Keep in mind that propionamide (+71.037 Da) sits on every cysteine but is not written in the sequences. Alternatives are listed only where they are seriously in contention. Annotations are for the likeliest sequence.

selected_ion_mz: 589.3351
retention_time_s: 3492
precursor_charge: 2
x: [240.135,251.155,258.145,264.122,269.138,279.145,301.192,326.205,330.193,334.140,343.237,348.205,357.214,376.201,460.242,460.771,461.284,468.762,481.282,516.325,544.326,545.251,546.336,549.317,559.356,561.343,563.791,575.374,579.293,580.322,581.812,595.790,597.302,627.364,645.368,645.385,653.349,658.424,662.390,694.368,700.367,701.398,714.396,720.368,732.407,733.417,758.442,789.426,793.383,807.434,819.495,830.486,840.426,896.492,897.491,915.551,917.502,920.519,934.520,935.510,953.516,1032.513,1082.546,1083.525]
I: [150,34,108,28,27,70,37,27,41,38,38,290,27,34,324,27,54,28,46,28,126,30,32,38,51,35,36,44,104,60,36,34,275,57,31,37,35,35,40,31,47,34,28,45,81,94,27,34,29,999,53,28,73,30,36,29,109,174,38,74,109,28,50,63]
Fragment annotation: 240.135 (b3-H2O), 258.145 (b3), 264.122 (y3), 348.205 (internal PIH), 460.242 (y5), 460.771 (y9^2), 544.326 (internal PIHPV), 579.293 (y6-H2O), 580.322 (precursor-H2O^2), 597.302 (y6), 789.426 (y8-H2O), 807.434 (y8), 920.519 (y9)
Suggested sequence: GSLLPIHPVTSG (highly likely, 85%)
PTMs: none
Chemical formula: C53H88N14O16
Calculated monoisotopic mass: 1176.6503 Da
Precursor mass error: +4.6 ppm
From protein: Serine/threonine-protein phosphatase 2A activator (PTPA, Q15257)
Residues: 347-358
Protein's organism: Homo sapiens
Observed mass: 1176.656 Da
Order not shown by the fragments: G1-L3, P5-I6, P8-V9, T10-G12

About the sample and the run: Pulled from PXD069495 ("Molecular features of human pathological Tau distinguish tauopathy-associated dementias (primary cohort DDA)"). Source organism: Homo sapiens. Proteolysis was carried out with trypsin. The mass spectrometer used for acquisition was timsTOF Pro.